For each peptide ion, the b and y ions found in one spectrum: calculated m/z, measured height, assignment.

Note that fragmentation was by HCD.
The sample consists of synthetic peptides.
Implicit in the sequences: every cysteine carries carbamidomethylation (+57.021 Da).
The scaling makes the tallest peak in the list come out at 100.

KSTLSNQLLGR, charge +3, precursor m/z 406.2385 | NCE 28
173.116	3	y3^2
175.119	9	y1
216.134	3	b2
229.658	1	y4^2
232.140	36	y2
259.153	1	b5^2
316.174	6	b6^2
317.182	4	b3
345.224	100	y3
380.203	6	b7^2
430.266	16	b4
458.309	41	y4
517.298	8	b5
586.367	7	y5
631.341	7	b6
700.410	1	y6
759.400	15	b7
872.484	2	b8

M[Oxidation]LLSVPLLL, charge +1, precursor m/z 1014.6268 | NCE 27
245.186	16	y2
261.127	39	b2
374.211	92	b3
455.323	100	y4
461.243	15	b4
560.311	15	b5
770.448	34	b7
883.532	42	b8

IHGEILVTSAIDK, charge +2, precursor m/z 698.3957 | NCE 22
147.113	5	y1
251.150	84	b2
262.140	9	y2
308.172	7	b3
375.224	3	y3
437.214	14	b4
446.261	3	y4
533.293	5	y5
550.298	17	b5
634.341	13	y6
641.854	98	y12^2
663.382	12	b6
733.409	14	y7
762.451	10	b7
846.493	19	y8
863.499	3	b8
959.577	12	y9
1021.568	2	b10
1088.620	6	y10
1134.652	4	b11
1145.641	100	y11
1249.679	5	b12

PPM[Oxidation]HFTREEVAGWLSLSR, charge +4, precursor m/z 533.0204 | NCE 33
175.119	9	y1
231.637	2	y4^2
262.151	16	y2
342.148	2	b3
375.235	18	y3
445.248	3	y8^2
462.267	100	y4
571.258	12	b9^2
575.351	27	y5
620.793	9	b10^2
656.311	10	b11^2
684.822	48	b12^2
761.430	2	y6
777.862	15	b13^2
818.452	2	y7
1368.636	4	b12

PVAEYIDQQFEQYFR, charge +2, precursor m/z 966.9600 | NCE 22
175.119	23	y1
197.128	23	b2
268.166	31	b3
322.187	23	y2
397.208	46	b4
485.251	38	y3
560.271	62	b5
613.309	38	y4
673.356	62	b6
742.352	31	y5
788.383	38	b7
868.899	31	y13^2
889.420	46	y6
916.441	15	b8
1017.479	38	y7
1044.500	23	b9
1145.537	46	y8
1191.568	15	b10
1260.564	100	y9
1320.611	23	b11
1373.648	62	y10
1448.669	23	b12
1536.712	46	y11
1611.733	15	b13
1665.754	23	y12
1736.792	31	y13
1758.801	15	b14

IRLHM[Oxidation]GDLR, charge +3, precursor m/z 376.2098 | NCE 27
175.119	10	y1
260.671	45	b4^2
270.192	9	b2
288.203	100	y2
304.147	4	y5^2
334.189	8	b5^2
362.700	3	b6^2
372.677	3	y6^2
383.277	5	b3
403.230	7	y3
420.213	16	b7^2
429.219	2	y7^2
460.251	31	y4
507.269	4	y8^2
520.335	36	b4
607.287	8	y5

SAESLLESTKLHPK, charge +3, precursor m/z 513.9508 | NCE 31
147.113	9	y1
159.076	79	b2
244.166	66	y2
288.119	12	b3
381.224	10	y3
405.745	8	y7^2
470.267	13	y8^2
494.309	8	y4
526.809	51	y9^2
583.351	25	y10^2
622.404	6	y5
626.867	82	y11^2
691.388	100	y12^2
697.370	2	b13^2
723.451	9	y6
726.906	13	y13^2
810.483	37	y7
939.526	35	y8
1052.610	20	y9

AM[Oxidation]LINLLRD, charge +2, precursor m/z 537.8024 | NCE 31
219.080	61	b2
290.146	9	y2
332.164	36	b3
403.230	12	y3
445.248	4	b4
471.284	1	b8^2
502.284	4	y8^2
516.314	9	y4
559.291	2	b5
630.357	65	y5
672.375	2	b6
743.441	57	y6
856.525	100	y7

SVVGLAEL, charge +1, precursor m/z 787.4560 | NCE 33
132.102	3	y1
187.108	46	b2
261.145	13	y2
286.176	18	b3
332.182	13	y3
343.198	100	b4
456.282	31	b5
502.287	5	y5
527.319	14	b6
601.356	10	y6
656.361	7	b7

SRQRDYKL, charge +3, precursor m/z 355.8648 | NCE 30
132.102	13	y1
244.140	2	b2
260.197	2	y2
264.654	4	b4^2
322.167	100	b5^2
372.199	1	b3
403.699	19	b6^2
467.746	34	b7^2

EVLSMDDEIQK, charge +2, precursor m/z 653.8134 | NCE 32
147.113	10	y1
229.118	59	b2
275.171	22	y2
342.202	6	b3
388.255	15	y3
429.234	2	b4
439.700	3	y7^2
517.298	12	y4
539.758	1	y9^2
632.325	19	y5
747.352	46	y6
878.392	49	y7
965.424	100	y8
1078.509	54	y9

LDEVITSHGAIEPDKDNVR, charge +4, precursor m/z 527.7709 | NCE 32
175.119	7	y1
229.118	84	b2
274.187	1	y2
316.180	9	y5^2
358.161	20	b3
373.693	2	y6^2
388.230	16	y3
422.220	87	y7^2
450.897	19	y12^3
457.229	9	b4
479.908	15	y13^3
486.741	4	y8^2
503.257	20	y4
512.259	1	b10^2
513.590	36	y14^3
543.283	3	y9^2
551.285	55	y15^3
578.801	3	y10^2
584.308	26	y16^3
607.312	39	y11^2
627.322	15	y17^3
631.352	25	y5
665.664	29	y18^3
675.842	44	y12^2
719.358	44	y13^2
746.379	11	y6
769.882	100	y14^2
826.424	78	y15^2
843.432	54	y7
875.958	19	y16^2
972.474	13	y8
1023.511	4	b10
1085.559	7	y9
1156.596	4	y10
1213.617	11	y11

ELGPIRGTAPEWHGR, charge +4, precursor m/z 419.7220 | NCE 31
175.119	18	y1
185.103	29	y3^2
232.140	44	y2
243.134	5	b2
261.130	7	y6^3
278.143	41	y4^2
369.199	100	y3
389.532	14	y10^3
391.191	87	y6^2
426.709	7	y7^2
427.227	39	y11^3
459.578	28	y12^3
478.585	58	y13^3
505.744	2	y9^2
555.279	96	y4
583.794	2	y10^2
640.336	9	y11^2
684.321	44	y5
688.863	2	y12^2
717.373	5	y13^2
781.374	36	y6